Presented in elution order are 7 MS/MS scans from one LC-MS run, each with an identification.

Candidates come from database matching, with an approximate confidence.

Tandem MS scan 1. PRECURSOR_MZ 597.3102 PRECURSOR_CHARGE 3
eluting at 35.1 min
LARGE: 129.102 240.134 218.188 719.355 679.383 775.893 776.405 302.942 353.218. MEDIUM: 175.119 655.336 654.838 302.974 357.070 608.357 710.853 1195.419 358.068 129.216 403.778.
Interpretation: [Gln->pyro-Glu]-QKIEDNSQGKAFASKR
Confidence: 0.90
Precursor error: -1.7 ppm | Source protein: Transcription factor E2F7 (E2F7, Q96AV8) | Species: Homo sapiens
Fragment assignments:
  175.119 y(1)
  608.357 y(5)
  679.383 y(6)
  654.838 y(12) 2+
  719.355 y(13) 2+
  775.893 y(14) 2+
  240.134 b(2)
  353.218 b(3)
  710.853 y(13)-NH3 2+
  655.336 y(12) 2+ isotope

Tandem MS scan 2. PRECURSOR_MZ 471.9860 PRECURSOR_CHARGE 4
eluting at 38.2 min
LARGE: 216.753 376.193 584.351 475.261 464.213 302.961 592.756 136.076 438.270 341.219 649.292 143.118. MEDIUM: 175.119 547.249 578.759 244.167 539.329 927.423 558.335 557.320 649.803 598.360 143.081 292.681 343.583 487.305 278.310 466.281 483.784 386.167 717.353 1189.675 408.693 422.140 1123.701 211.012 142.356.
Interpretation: YGNRGHNQPC[Carbamidomethyl]LLVGSGR
Confidence: 0.90
Precursor error: -1.3 ppm | Source protein: Multifunctional protein CAD (CAD, P27708) | Species: Homo sapiens
Fragment assignments:
  175.119 y(1)
  376.193 y(4)
  475.261 y(5)
  927.423 b(8)
  464.213 b(8) 2+
  592.756 b(10) 2+
  649.292 b(11) 2+
  136.076 immonium Y

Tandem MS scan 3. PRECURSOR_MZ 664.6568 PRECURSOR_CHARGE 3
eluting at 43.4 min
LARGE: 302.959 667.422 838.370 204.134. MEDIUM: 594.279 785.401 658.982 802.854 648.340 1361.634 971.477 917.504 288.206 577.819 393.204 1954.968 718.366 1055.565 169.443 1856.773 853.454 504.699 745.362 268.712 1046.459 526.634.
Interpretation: GSTGSLKSSPSMSHMEALGK
Confidence: 0.90
Precursor error: +1.7 ppm | Source protein: Calmodulin-regulated spectrin-associated protein 3 (CAMSAP3, Q9P1Y5) | Species: Homo sapiens
Fragment assignments:
  204.134 y(2)
  648.340 y(6)
  785.401 y(7)
  393.204 y(7) 2+
  594.279 y(11) 2+
  1361.634 y(13)
  745.362 y(14) 2+
  718.366 b(8)
  802.854 b(16) 2+
  838.370 b(17) 2+
  971.477 b(11)-H2O
  658.982 prec-NH3 3+

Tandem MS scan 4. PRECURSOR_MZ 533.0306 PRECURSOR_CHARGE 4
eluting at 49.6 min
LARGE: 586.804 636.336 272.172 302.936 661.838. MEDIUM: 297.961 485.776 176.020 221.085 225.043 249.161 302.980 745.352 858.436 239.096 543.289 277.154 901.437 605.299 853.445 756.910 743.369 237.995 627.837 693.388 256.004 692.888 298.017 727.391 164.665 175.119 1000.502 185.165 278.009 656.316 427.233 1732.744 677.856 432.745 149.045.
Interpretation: EKEMVGALVSDGLDRKEPR
Confidence: 0.90
Precursor error: -0.6 ppm | Source protein: Chromodomain-helicase-DNA-binding protein 3 (CHD3, Q12873) | Species: Homo sapiens
Fragment assignments:
  175.119 y(1)
  272.172 y(2)
  485.776 y(8) 2+
  543.289 y(9) 2+
  586.804 y(10) 2+
  636.336 y(11) 2+
  756.910 y(14) 2+
  745.352 b(7)
  858.436 b(8)

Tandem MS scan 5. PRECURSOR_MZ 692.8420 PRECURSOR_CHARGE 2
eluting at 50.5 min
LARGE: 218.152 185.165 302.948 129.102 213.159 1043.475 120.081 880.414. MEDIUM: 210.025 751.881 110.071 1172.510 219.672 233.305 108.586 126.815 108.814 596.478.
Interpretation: VLEYFNNQETK
Confidence: 0.90
Precursor error: +1.7 ppm | Source protein: Protein FAM161A (FAM161A, Q3B820) | Species: Homo sapiens
Fragment assignments:
  1043.475 y(8)
  1172.510 y(9)
  213.159 b(2)
  880.414 b(7)
  129.102 y(1)-H2O
  185.165 a(2)
  120.081 immonium F

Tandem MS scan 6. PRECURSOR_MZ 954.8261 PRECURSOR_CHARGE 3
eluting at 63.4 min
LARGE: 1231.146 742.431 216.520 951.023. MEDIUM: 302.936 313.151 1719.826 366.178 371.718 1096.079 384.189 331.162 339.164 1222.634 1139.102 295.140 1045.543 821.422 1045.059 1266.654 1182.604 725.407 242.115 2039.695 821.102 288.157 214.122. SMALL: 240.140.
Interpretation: AASTAPSSTSTPAASSAGLIYIDPSNLRR
Confidence: 0.90
Precursor error: +1.6 ppm | Source protein: E3 ubiquitin-protein ligase UBR5 (UBR5, O95071) | Species: Homo sapiens
Fragment assignments:
  742.431 y(6)
  371.718 y(6) 2+
  951.023 y(18) 2+
  1045.059 y(20) 2+
  1139.102 y(22) 2+
  1182.604 y(23) 2+
  1231.146 y(24) 2+
  1266.654 y(25) 2+
  331.162 b(4)
  725.407 y(6)-NH3
  1222.634 y(24)-NH3 2+
  313.151 b(4)-H2O
  384.189 b(5)-H2O

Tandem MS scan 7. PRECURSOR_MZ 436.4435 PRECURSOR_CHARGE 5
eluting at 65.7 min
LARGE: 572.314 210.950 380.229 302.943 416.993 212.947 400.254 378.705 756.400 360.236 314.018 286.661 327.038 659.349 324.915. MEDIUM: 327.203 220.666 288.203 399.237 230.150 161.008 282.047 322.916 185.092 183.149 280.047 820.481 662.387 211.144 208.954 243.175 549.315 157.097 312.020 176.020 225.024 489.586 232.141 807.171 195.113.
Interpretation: TKGLIDGLTKFFTPSPDGRK
Confidence: 0.90
Precursor error: -1.5 ppm | Source protein: Histone acetyltransferase KAT6A (KAT6A, Q92794) | Species: Homo sapiens
Fragment assignments:
  360.236 y(3)
  572.314 y(5)
  286.661 y(5) 2+
  659.349 y(6)
  756.400 y(7)
  378.705 y(7) 2+
  230.150 b(2)
  400.254 b(4)

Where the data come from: Taxonomy: Homo sapiens. Experimental condition: strain: HEK293; material: cells; extract: FLAG immunoprecipitation. Enzyme used for proteolysis: trypsin. Acquisition: HCD on Q Exactive HF.